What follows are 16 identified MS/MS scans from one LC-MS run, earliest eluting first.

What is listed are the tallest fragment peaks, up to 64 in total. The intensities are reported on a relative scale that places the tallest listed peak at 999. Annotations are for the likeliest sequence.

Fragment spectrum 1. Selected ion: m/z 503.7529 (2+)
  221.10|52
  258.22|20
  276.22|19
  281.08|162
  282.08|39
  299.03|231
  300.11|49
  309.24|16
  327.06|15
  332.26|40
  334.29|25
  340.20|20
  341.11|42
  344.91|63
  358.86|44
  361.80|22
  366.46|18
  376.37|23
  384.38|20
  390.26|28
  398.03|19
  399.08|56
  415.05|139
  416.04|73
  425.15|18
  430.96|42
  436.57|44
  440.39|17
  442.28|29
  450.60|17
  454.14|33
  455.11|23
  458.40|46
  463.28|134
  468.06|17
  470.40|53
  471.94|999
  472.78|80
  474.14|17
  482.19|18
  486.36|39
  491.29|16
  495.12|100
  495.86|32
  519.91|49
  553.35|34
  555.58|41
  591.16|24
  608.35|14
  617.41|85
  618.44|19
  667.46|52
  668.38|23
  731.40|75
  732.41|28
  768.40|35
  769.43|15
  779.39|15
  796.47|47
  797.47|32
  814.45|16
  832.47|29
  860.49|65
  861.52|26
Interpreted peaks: [(276.22, "y2 +EK"), (390.26, "y3 +N"), (470.40, "b4"), (617.41, "b5 +M(+15.99)"), (731.40, "b6 +N"), (860.49, "b7 +E"), (258.22, "y2-H2O"), (495.12, "p-H2O++"), (618.44, "b5 M+1"), (732.41, "b6 M+1"), (861.52, "b7 M+1")]
Peptide matches:
1. RIEAM(+15.99)NEK | 0.90
Modifications: oxidation on M5
Precursor mass error: -0.1 ppm
Cleavages seen: 4 of 7

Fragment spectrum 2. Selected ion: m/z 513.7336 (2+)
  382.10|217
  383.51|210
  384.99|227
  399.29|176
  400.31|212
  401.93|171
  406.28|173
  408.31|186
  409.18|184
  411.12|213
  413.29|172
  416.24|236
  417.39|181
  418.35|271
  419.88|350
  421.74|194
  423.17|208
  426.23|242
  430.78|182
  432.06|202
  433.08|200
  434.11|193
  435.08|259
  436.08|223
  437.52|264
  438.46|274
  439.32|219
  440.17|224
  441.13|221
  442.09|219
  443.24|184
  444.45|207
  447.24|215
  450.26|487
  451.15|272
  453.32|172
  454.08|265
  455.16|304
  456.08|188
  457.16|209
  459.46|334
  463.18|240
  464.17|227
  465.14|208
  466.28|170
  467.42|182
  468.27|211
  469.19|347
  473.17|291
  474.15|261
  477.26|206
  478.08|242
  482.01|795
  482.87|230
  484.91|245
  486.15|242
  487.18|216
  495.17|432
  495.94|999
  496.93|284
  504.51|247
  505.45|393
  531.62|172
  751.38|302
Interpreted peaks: [(408.31, "y3 +M(+15.99)NK"), (751.38, "y6 +DDL")]
Peptide matches:
1. M(+15.99)KDDLM(+15.99)NK | 0.90
Modifications: oxidation on M1 and oxidation on M6
Precursor mass error: +0.5 ppm
Cleavages seen: 2 of 7

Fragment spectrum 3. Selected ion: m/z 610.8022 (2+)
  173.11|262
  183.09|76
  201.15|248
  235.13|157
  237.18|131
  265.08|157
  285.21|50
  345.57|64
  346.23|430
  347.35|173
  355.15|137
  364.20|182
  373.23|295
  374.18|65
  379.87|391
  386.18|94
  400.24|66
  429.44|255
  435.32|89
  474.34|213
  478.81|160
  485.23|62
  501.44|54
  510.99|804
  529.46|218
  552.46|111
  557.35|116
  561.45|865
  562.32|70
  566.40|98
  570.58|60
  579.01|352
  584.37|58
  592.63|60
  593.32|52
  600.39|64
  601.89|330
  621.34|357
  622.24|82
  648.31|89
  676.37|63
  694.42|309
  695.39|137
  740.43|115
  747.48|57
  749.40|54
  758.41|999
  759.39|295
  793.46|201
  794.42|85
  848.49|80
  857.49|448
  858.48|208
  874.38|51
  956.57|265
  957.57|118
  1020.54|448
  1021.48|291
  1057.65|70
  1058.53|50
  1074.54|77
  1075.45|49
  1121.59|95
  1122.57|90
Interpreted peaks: [(373.23, "y3 +PEK"), (474.34, "y4 +T"), (621.34, "y5 +M(+15.99)"), (758.41, "y6 +H"), (379.87, "y6++"), (857.49, "y7 +V"), (429.44, "y7++"), (1020.54, "y8 +Y"), (510.99, "y8++"), (1121.59, "y9 +T"), (561.45, "y9++"), (201.15, "b2 +VT"), (364.20, "b3 +Y"), (600.39, "b5 +VH"), (747.48, "b6 +M(+15.99)"), (848.49, "b7 +T"), (1074.54, "b9 +PE"), (355.15, "y3-H2O"), (740.43, "y6-H2O"), (552.46, "y9-H2O++"), (183.09, "b2-H2O"), (346.23, "b3-H2O"), (173.11, "a2"), (435.32, "a4"), (601.89, "p-H2O++"), (374.18, "y3 M+1"), (622.24, "y5 M+1"), (759.39, "y6 M+1"), (858.48, "y7 M+1"), (1021.48, "y8 M+1"), (1075.45, "b9 M+1")]
Peptide matches:
1. VTYVHM(+15.99)TPEK | 0.99
Modifications: oxidation on M6
Precursor mass error: -0.7 ppm
Cleavages seen: 8 of 9

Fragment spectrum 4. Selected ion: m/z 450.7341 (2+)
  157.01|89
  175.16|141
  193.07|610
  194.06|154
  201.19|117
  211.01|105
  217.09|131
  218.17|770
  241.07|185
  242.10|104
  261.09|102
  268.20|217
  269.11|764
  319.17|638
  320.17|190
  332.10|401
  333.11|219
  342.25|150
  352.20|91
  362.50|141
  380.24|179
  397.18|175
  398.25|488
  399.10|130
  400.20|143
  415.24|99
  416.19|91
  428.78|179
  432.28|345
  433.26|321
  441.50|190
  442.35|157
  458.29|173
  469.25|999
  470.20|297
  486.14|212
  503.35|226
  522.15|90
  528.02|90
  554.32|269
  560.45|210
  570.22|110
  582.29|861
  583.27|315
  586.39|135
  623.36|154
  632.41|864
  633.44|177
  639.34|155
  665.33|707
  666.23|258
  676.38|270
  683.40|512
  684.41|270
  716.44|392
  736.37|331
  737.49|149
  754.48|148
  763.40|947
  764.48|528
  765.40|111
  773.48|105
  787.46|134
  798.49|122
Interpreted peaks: [(218.17, "y2 +AK"), (319.17, "y3 +T"), (432.28, "y4 +I"), (503.35, "y5 +A"), (632.41, "y6 +E"), (763.40, "y7 +M"), (269.11, "b2 +HM"), (398.25, "b3 +E"), (469.25, "b4 +A"), (582.29, "b5 +I"), (683.40, "b6 +T"), (201.19, "y2-NH3"), (415.24, "y4-NH3"), (380.24, "b3-H2O"), (665.33, "b6-H2O"), (736.37, "b7-H2O"), (241.07, "a2"), (399.10, "b3 M+1"), (470.20, "b4 M+1"), (583.27, "b5 M+1"), (633.44, "y6 M+1"), (666.23, "b6-H2O M+1"), (684.41, "b6 M+1"), (737.49, "b7-H2O M+1"), (764.48, "y7 M+1")]
Peptide matches:
1. HMEAITAK | 0.99
Modifications: none
Precursor mass error: +0.2 ppm
Cleavages seen: 6 of 7

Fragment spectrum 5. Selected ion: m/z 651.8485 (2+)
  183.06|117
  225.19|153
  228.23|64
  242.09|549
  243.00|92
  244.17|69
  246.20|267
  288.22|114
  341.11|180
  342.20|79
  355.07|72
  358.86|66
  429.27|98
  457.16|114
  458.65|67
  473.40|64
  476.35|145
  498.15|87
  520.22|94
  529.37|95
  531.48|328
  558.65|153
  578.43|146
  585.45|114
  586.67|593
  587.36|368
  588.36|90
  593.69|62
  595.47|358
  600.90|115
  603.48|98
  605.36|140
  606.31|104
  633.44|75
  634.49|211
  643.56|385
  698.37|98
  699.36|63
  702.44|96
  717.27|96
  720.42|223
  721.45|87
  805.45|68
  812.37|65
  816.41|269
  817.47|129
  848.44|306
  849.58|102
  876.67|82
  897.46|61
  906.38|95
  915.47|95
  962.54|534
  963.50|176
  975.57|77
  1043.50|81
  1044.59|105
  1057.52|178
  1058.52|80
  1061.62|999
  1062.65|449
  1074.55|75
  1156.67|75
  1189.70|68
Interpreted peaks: [(246.20, "y2 +VK"), (476.35, "y4 +TE"), (605.36, "y5 +E"), (720.42, "y6 +D"), (848.44, "y7 +K"), (962.54, "y8 +N"), (1061.62, "y9 +V"), (531.48, "y9++"), (1189.70, "y10 +Q"), (595.47, "y10++"), (242.09, "b2 +IQ"), (341.11, "b3 +V"), (698.37, "b6 +NKD"), (1057.52, "b9 +ETE"), (529.37, "b9++"), (1156.67, "b10 +V"), (228.23, "y2-H2O"), (1044.59, "y9-NH3"), (225.19, "b2-NH3"), (721.45, "y6 M+1"), (849.58, "y7 M+1"), (963.50, "y8 M+1"), (1058.52, "b9 M+1"), (1062.65, "y9 M+1")]
Peptide matches:
1. IQVNKDETEVK | 0.99
Modifications: none
Precursor mass error: -0.2 ppm
Cleavages seen: 9 of 10

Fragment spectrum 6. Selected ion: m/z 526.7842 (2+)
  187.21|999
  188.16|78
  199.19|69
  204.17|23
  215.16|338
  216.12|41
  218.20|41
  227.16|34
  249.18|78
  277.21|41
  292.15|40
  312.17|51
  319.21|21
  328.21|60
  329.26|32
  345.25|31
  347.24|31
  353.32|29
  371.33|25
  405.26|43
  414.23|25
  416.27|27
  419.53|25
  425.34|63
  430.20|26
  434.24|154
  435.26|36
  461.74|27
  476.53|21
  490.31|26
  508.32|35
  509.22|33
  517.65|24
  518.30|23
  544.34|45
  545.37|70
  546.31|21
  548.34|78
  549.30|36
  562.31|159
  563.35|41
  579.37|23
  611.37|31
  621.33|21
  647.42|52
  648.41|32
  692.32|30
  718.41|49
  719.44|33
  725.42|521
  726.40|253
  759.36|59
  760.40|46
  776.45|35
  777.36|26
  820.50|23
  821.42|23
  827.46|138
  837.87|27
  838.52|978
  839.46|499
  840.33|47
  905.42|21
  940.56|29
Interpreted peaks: [(218.20, "y2 +AK"), (347.24, "y3 +E"), (434.24, "y4 +S"), (562.31, "y5 +Q"), (725.42, "y6 +Y"), (838.52, "y7 +I"), (215.16, "b2 +TI"), (328.21, "b3 +I"), (416.27, "y4-H2O"), (544.34, "y5-H2O"), (820.50, "y7-H2O"), (187.21, "a2"), (435.26, "y4 M+1"), (563.35, "y5 M+1"), (726.40, "y6 M+1"), (839.46, "y7 M+1")]
Peptide matches:
1. TIIYQSEAK | 0.99
Modifications: none
Precursor mass error: -1.1 ppm
Cleavages seen: 6 of 8

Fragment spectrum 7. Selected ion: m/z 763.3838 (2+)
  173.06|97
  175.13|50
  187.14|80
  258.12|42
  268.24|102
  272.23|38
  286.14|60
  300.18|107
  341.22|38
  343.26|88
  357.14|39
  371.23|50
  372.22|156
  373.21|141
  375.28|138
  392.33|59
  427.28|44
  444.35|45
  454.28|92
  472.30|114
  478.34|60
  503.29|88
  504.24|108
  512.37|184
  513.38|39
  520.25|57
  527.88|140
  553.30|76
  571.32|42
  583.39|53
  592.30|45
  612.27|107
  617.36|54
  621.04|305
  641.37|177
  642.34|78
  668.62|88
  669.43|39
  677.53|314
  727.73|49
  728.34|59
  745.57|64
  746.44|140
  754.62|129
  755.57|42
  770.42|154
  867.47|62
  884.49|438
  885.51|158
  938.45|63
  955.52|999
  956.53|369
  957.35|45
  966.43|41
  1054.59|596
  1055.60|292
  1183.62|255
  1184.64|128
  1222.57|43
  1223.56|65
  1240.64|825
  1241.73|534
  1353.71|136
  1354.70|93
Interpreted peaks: [(175.13, "y1 +R"), (375.28, "y3 +SL"), (512.37, "y4 +H"), (641.37, "y5 +E"), (770.42, "y6 +E"), (884.49, "y7 +N"), (955.52, "y8 +A"), (478.34, "y8++"), (1054.59, "y9 +V"), (527.88, "y9++"), (1183.62, "y10 +E"), (592.30, "y10++"), (1240.64, "y11 +G"), (621.04, "y11++"), (1353.71, "y12 +I"), (677.53, "y12++"), (173.06, "b2 +AT"), (286.14, "b3 +I"), (343.26, "b4 +G"), (472.30, "b5 +E"), (571.32, "b6 +V"), (885.51, "b9 +ANE"), (938.45, "y8-NH3"), (583.39, "y10-H2O++"), (1222.57, "y11-H2O"), (1223.56, "y11-NH3"), (668.62, "y12-H2O++"), (268.24, "b3-H2O"), (454.28, "b5-H2O"), (553.30, "b6-H2O"), (258.12, "a3"), (444.35, "a5"), (754.62, "p-H2O++"), (513.38, "y4 M+1"), (956.53, "y8 M+1"), (1055.60, "y9 M+1"), (1184.64, "y10 M+1"), (1241.73, "y11 M+1"), (1354.70, "y12 M+1")]
Peptide matches:
1. ATIGEVANEEHSLR | 0.99
Modifications: none
Precursor mass error: -0.1 ppm
Cleavages seen: 11 of 13

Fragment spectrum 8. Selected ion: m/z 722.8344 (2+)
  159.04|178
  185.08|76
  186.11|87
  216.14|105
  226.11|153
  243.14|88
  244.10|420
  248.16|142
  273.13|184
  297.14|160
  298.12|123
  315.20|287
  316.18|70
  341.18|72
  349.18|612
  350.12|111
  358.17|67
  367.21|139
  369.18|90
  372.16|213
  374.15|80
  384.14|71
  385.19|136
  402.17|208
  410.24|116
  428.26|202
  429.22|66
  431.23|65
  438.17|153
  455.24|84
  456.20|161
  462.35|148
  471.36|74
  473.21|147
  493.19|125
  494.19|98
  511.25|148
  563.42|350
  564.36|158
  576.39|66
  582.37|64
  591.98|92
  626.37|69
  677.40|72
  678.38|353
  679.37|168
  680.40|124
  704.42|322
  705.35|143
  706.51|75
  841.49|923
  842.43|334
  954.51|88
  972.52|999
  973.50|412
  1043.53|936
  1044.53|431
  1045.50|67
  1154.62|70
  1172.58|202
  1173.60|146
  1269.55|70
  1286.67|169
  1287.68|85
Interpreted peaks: [(248.16, "y2 +TK"), (349.18, "y3 +T"), (462.35, "y4 +I"), (563.42, "y5 +T"), (678.38, "y6 +D"), (841.49, "y7 +Y"), (972.52, "y8 +M"), (1043.53, "y9 +A"), (1172.58, "y10 +E"), (1286.67, "y11 +N"), (159.04, "b2 +SA"), (273.13, "b3 +N"), (402.17, "b4 +E"), (473.21, "b5 +A"), (954.51, "y8-H2O"), (1154.62, "y10-H2O"), (1269.55, "y11-NH3"), (384.14, "b4-H2O"), (385.19, "b4-NH3"), (455.24, "b5-H2O"), (456.20, "b5-NH3"), (374.15, "a4"), (576.39, "a6"), (350.12, "y3 M+1"), (564.36, "y5 M+1"), (842.43, "y7 M+1"), (973.50, "y8 M+1"), (1044.53, "y9 M+1"), (1173.60, "y10 M+1"), (1287.68, "y11 M+1")]
Peptide matches:
1. SANEAMYDTITTK | 0.99
Modifications: none
Precursor mass error: -0.6 ppm
Cleavages seen: 10 of 12

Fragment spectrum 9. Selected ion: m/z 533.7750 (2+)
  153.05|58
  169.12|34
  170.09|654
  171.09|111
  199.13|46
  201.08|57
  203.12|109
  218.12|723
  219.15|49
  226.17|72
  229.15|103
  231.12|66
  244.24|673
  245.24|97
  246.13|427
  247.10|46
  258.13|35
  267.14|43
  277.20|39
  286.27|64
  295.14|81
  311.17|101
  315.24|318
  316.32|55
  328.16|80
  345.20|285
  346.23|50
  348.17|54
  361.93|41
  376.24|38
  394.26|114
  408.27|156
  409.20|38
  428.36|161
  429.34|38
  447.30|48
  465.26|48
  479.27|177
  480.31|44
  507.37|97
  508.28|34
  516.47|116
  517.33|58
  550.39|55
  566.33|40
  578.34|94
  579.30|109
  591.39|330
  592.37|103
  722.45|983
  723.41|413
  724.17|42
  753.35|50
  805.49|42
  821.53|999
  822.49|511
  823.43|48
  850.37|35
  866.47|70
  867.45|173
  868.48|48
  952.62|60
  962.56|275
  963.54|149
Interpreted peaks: [(244.24, "y2 +PK"), (315.24, "y3 +A"), (428.36, "y4 +L"), (591.39, "y5 +Y"), (722.45, "y6 +M"), (361.93, "y6++"), (821.53, "y7 +V"), (952.62, "y8 +M"), (246.13, "b2 +NM"), (345.20, "b3 +V"), (823.43, "b7"), (226.17, "y2-H2O"), (229.15, "b2-NH3"), (328.16, "b3-NH3"), (805.49, "b7-H2O"), (218.12, "a2"), (429.34, "y4 M+1"), (592.37, "y5 M+1"), (723.41, "y6 M+1"), (822.49, "y7 M+1")]
Peptide matches:
1. NMVMYLAPK | 0.99
Modifications: none
Precursor mass error: +0.3 ppm
Cleavages seen: 7 of 8

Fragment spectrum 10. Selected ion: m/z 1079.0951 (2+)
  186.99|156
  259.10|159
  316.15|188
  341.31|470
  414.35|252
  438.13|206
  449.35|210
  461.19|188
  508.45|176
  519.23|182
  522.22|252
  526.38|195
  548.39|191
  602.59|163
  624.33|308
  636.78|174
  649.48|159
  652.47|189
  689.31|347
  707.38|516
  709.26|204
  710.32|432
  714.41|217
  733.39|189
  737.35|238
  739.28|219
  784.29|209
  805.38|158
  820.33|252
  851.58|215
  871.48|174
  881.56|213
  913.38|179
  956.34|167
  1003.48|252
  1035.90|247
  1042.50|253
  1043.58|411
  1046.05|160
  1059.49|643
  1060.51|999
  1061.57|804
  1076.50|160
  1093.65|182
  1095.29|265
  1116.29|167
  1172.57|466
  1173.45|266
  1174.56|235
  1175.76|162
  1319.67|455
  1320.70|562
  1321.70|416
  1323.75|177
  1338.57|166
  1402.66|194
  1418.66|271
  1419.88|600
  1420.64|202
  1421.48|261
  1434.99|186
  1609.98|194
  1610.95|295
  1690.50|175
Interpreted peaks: [(414.35, "y4"), (624.33, "y6 +PI"), (851.58, "y8 +VK"), (1323.75, "y12"), (1609.98, "y15 +TGQ"), (805.38, "y15++"), (449.35, "b4"), (649.48, "b6 +VT"), (186.99, "a2 or y2-NH3"), (548.39, "b5 or y10++")]
Peptide matches:
1. TLYAVTGQVEDEVKPIPLGK | 0.90
Modifications: none
Precursor mass error: +1.3 ppm
Cleavages seen: 7 of 19

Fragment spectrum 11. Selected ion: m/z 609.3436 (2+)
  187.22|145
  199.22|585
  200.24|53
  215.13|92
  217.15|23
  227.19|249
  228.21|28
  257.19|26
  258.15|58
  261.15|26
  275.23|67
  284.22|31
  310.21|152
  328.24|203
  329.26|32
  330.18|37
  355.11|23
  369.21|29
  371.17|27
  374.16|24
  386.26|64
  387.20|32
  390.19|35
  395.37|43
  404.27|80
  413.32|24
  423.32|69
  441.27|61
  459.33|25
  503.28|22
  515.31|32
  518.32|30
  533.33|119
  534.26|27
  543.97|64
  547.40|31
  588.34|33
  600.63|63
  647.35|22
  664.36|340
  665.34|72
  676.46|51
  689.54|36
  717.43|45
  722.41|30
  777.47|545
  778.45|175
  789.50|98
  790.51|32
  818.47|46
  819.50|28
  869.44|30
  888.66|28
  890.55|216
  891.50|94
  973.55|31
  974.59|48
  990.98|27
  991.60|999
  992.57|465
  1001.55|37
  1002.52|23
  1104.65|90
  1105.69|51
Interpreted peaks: [(275.23, "y2 +QK"), (404.27, "y3 +E"), (533.33, "y4 +E"), (664.36, "y5 +M"), (777.47, "y6 +L"), (890.55, "y7 +I"), (991.60, "y8 +T"), (1104.65, "y9 +I"), (227.19, "b2 +II"), (328.24, "b3 +T"), (441.27, "b4 +I"), (257.19, "y2-H2O"), (258.15, "y2-NH3"), (386.26, "y3-H2O"), (515.31, "y4-H2O"), (647.35, "y5-NH3"), (973.55, "y8-H2O"), (974.59, "y8-NH3"), (310.21, "b3-H2O"), (423.32, "b4-H2O"), (199.22, "a2"), (413.32, "a4"), (534.26, "y4 M+1"), (665.34, "y5 M+1"), (778.45, "y6 M+1"), (891.50, "y7 M+1"), (992.57, "y8 M+1"), (1105.69, "y9 M+1")]
Peptide matches:
1. IITILMEEQK | 0.99
Modifications: none
Precursor mass error: -0.9 ppm
Cleavages seen: 8 of 9

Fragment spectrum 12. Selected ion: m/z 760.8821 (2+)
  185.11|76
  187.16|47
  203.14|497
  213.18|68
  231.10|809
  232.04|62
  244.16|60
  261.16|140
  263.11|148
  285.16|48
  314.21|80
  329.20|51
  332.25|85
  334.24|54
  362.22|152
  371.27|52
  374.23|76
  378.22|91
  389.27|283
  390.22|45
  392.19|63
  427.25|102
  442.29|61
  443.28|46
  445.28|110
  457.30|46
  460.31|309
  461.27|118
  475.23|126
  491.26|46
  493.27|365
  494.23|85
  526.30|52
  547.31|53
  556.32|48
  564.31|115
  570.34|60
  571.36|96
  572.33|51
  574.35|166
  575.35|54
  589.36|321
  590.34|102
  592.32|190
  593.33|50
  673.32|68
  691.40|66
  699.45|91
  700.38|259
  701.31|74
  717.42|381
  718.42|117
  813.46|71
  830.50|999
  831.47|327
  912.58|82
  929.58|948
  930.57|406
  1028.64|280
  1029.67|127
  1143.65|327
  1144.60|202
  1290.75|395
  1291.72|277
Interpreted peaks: [(261.16, "y2 +NK"), (332.25, "y3 +A"), (389.27, "y4 +G"), (460.31, "y5 +A"), (589.36, "y6 +E"), (717.42, "y7 +Q"), (830.50, "y8 +L"), (929.58, "y9 +V"), (1028.64, "y10 +V"), (1143.65, "y11 +D"), (1290.75, "y12 +F"), (231.10, "b2 +TE"), (378.22, "b3 +F"), (493.27, "b4 +D"), (592.32, "b5 +V"), (691.40, "b6 +V"), (244.16, "y2-NH3"), (314.21, "y3-H2O"), (371.27, "y4-H2O"), (442.29, "y5-H2O"), (571.36, "y6-H2O"), (699.45, "y7-H2O"), (700.38, "y7-NH3"), (813.46, "y8-NH3"), (912.58, "y9-NH3"), (213.18, "b2-H2O"), (475.23, "b4-H2O"), (574.35, "b5-H2O"), (673.32, "b6-H2O"), (203.14, "a2"), (564.31, "a5"), (390.22, "y4 M+1"), (461.27, "y5 M+1"), (494.23, "b4 M+1"), (575.35, "b5-H2O M+1"), (590.34, "y6 M+1"), (593.33, "b5 M+1"), (701.31, "y7-NH3 M+1"), (718.42, "y7 M+1"), (831.47, "y8 M+1"), (930.57, "y9 M+1"), (1029.67, "y10 M+1"), (1144.60, "y11 M+1"), (1291.72, "y12 M+1")]
Peptide matches:
1. TEFDVVLQEAGANK | 0.99
Modifications: none
Precursor mass error: -1.4 ppm
Cleavages seen: 11 of 13

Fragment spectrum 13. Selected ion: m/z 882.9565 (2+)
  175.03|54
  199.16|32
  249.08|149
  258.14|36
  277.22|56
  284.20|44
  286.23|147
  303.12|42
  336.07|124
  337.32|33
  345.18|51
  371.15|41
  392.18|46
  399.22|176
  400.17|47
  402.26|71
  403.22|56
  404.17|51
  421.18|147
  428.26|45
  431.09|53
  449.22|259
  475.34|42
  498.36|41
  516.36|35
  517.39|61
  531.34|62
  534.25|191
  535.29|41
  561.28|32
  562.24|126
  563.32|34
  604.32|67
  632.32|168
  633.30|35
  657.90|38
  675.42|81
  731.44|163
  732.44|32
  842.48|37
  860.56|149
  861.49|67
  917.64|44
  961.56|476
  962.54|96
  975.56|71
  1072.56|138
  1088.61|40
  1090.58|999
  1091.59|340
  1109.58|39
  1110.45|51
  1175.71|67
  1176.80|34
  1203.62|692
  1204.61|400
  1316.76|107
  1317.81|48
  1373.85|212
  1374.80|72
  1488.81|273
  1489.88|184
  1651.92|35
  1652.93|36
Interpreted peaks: [(175.03, "y1 +R"), (303.12, "y2 +Q"), (402.26, "y3 +V"), (531.34, "y4 +E"), (632.32, "y5 +T"), (731.44, "y6 +V"), (860.56, "y7 +E"), (961.56, "y8 +T"), (1090.58, "y9 +E"), (1203.62, "y10 +I"), (1316.76, "y11 +L"), (1373.85, "y12 +G"), (1488.81, "y13 +D"), (1651.92, "y14 +Y"), (277.22, "b2 +IY"), (392.18, "b3 +D"), (449.22, "b4 +G"), (562.24, "b5 +L"), (675.42, "b6 +I"), (286.23, "y2-NH3"), (842.48, "y7-H2O"), (1072.56, "y9-H2O"), (249.08, "a2"), (421.18, "a4"), (534.25, "a5"), (563.32, "b5 M+1"), (633.30, "y5 M+1"), (732.44, "y6 M+1"), (861.49, "y7 M+1"), (962.54, "y8 M+1"), (1091.59, "y9 M+1"), (1204.61, "y10 M+1"), (1317.81, "y11 M+1"), (1374.80, "y12 M+1"), (1489.88, "y13 M+1"), (1652.93, "y14 M+1")]
Peptide matches:
1. IYDGLIETEVTEVQR | 0.99
Modifications: none
Precursor mass error: +2.4 ppm
Cleavages seen: 14 of 14

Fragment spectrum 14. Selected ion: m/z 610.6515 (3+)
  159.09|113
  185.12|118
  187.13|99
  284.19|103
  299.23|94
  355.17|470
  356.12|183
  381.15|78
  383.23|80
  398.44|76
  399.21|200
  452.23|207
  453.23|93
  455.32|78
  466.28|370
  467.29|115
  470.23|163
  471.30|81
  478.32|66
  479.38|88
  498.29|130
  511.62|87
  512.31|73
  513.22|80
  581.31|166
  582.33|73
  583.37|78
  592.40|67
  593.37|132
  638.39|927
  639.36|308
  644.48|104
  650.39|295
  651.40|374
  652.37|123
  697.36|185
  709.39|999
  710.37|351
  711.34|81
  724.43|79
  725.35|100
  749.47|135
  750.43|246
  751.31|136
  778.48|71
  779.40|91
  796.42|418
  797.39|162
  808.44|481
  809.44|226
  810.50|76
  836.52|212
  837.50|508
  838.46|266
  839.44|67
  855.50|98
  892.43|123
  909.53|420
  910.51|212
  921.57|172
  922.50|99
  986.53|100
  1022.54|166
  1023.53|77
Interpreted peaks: [(466.28, "y4"), (581.31, "y5 +D"), (638.39, "y6 +G"), (709.39, "y7 +A"), (355.17, "y7++"), (808.44, "y8 +V"), (921.57, "y9 +L"), (185.12, "b2 +LA"), (299.23, "b3 +N"), (582.33, "b6 +PDA"), (697.36, "b7 +D"), (796.42, "b8 +V"), (909.53, "b9 +L"), (455.32, "b9++"), (1022.54, "b10 +L"), (651.40, "y13-H2O++"), (778.48, "b8-H2O"), (779.40, "b8-NH3"), (467.29, "y4 M+1"), (639.36, "y6 M+1"), (710.37, "y7 M+1"), (797.39, "b8 M+1"), (809.44, "y8 M+1"), (910.51, "b9 M+1"), (922.50, "y9 M+1"), (1023.53, "b10 M+1")]
Peptide matches:
1. LANPDADVLLVAGDGSFR | 0.99
Modifications: none
Precursor mass error: +0.4 ppm
Cleavages seen: 11 of 17

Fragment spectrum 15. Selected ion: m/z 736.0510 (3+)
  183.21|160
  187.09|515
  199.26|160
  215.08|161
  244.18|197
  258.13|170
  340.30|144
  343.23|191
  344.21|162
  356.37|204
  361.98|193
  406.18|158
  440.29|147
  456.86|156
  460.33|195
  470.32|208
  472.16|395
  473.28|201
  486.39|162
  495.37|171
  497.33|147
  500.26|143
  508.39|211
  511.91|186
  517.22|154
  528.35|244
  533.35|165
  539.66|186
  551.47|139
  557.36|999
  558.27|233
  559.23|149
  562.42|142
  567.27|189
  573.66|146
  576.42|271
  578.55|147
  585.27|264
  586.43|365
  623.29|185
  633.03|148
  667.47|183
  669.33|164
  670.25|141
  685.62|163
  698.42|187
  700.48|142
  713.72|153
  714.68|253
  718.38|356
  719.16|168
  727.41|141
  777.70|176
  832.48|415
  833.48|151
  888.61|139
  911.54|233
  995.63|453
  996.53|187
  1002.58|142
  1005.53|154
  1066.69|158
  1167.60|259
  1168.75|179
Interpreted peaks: [(460.33, "y4"), (557.36, "y5 +P"), (832.48, "y7 +FQ"), (995.63, "y8 +Y"), (1066.69, "y9 +A"), (1167.60, "y10 +T"), (215.08, "b2 +DV"), (343.23, "b3 +Q"), (472.16, "b4 +E"), (585.27, "b5 +L"), (911.54, "b8 +VNL"), (258.13, "y2-H2O"), (567.27, "b5-H2O"), (187.09, "a2"), (558.27, "y5 M+1"), (833.48, "y7 M+1"), (1168.75, "y10 M+1")]
Peptide matches:
1. DVQELVNLQTAYFQPLAEK | 0.99
Modifications: none
Precursor mass error: -0.3 ppm
Cleavages seen: 11 of 18

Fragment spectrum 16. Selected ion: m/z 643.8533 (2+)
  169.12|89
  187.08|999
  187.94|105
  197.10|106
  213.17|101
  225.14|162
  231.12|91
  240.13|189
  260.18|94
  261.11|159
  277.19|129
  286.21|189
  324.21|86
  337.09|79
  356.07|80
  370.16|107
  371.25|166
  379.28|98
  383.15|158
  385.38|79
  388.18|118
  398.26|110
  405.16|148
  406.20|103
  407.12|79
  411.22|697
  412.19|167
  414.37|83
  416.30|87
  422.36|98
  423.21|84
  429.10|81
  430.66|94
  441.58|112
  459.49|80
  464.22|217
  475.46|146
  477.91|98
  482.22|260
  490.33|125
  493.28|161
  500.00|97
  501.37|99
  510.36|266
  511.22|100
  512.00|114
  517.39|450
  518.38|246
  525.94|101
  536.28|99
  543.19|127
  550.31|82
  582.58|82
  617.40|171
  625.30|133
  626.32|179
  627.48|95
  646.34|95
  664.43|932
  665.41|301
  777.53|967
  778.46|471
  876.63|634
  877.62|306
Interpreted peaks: [(260.18, "y2 +LK"), (388.18, "y3 +Q"), (517.39, "y4 +E"), (664.43, "y5 +F"), (777.53, "y6 +L"), (876.63, "y7 +V"), (225.14, "b2 +(-17.03)-QL"), (411.22, "b4 +GE"), (510.36, "b5 +V"), (371.25, "y3-NH3"), (493.28, "b5-NH3"), (197.10, "a2"), (412.19, "b4 M+1"), (511.22, "b5 M+1"), (665.41, "y5 M+1"), (778.46, "y6 M+1"), (877.62, "y7 M+1")]
Peptide matches:
1. (-17.03)-QLGEVLFEQLK | 0.99
Modifications: cyclisation to pyroglutamate on the N-terminus
Precursor mass error: +0.2 ppm
Cleavages seen: 7 of 10

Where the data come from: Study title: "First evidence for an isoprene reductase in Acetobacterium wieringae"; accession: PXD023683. Enzyme: trypsin. The instrument in this experiment was Orbitrap Fusion Lumos; ions were fragmented by HCD. Fragment tolerance: 0.5 m/z.